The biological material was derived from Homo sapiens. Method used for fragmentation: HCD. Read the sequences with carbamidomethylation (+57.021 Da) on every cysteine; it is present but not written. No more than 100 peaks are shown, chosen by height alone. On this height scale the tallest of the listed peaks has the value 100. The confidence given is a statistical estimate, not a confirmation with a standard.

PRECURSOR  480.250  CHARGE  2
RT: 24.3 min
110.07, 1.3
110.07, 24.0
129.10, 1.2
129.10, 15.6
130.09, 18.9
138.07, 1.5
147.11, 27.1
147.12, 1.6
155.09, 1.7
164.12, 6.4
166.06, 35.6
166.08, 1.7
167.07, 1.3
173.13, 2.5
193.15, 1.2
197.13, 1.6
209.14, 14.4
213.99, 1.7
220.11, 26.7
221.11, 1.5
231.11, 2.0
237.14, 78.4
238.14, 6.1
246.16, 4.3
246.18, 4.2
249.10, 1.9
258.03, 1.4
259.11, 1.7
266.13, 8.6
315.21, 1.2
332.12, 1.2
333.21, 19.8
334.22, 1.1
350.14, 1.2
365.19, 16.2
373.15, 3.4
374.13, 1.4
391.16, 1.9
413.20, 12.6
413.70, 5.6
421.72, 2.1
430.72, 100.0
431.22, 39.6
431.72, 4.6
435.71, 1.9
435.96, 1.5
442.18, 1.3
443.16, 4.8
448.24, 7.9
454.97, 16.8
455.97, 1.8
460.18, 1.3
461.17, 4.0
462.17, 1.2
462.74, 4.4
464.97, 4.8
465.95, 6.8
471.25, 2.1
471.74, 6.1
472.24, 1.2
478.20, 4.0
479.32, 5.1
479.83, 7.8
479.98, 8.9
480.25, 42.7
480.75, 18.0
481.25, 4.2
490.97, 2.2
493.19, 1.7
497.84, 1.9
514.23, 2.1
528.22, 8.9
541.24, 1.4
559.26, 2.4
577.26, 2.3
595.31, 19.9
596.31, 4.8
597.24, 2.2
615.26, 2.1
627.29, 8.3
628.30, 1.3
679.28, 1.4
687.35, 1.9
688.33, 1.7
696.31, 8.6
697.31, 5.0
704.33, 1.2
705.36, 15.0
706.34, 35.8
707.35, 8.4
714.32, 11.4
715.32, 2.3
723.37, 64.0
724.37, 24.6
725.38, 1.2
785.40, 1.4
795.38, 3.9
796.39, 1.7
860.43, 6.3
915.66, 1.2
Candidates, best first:
1) VHQFDSVK	90%
Backbone bonds with an ion: 7 of 7; Source protein: Glutamyl aminopeptidase (ENPEP, Q07075); Order taken from the database: none
Assignments:
imm H: 110.07
y1-H2O: 129.10
y1-NH3: 130.09
y1: 147.11
a2: 209.14
b2: 237.14
b2 13C: 238.14
y2: 246.18
HQ internal: 266.13
y3-H2O: 315.21
y3: 333.21
y3 13C: 334.22
b3: 365.19
QFD internal: 391.16
y7-H2O^2: 421.72
y7^2: 430.72
y7^2 13C: 431.22
y7^2 13C2: 431.72
y4: 448.24
parent-H2O^2: 471.25
parent-NH3^2: 471.74
QFDS internal: 478.20
parent^2: 480.25
parent^2 13C: 480.75
parent^2 13C2: 481.25
HQFD internal: 528.22
y5: 595.31
y5 13C: 596.31
b5: 627.29
b5 13C: 628.30
b6-H2O: 696.31
b6-H2O 13C: 697.31
y6-H2O: 705.36
y6-NH3: 706.34
y6-NH3 13C: 707.35
b6: 714.32
b6 13C: 715.32
y6: 723.37
y6 13C: 724.37
y6 13C2: 725.38
b7-H2O: 795.38
b7-H2O 13C: 796.39
y7: 860.43